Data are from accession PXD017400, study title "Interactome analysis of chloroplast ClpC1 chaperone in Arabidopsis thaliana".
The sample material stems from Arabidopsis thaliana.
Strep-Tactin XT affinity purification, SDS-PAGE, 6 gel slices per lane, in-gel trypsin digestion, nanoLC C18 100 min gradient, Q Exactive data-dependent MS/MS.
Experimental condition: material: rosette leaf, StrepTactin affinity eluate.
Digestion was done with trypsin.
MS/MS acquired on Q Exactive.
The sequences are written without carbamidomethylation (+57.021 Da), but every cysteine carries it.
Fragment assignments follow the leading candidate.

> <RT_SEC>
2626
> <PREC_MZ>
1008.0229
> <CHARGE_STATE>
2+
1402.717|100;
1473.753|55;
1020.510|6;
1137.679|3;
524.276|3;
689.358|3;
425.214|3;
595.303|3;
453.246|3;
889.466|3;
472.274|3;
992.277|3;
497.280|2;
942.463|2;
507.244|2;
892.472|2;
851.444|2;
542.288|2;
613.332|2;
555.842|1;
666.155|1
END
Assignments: y7 at 689.358 | y9 at 889.466 | y10 at 1020.510 | y13 at 1402.717 | y14 at 1473.753 | b6 at 542.288 | b7 at 613.332 | b5-H2O at 425.214 | b6-H2O at 524.276
Proposed peptide: ASVANVAPWVMTVGAGTLDR [0.90]
Mods: none
Matched intensity: 86%
Cleavages seen: 5 of 19
Order not fixed by the main ion series: A1-V6, P8-V10, T12-V13, G14-R20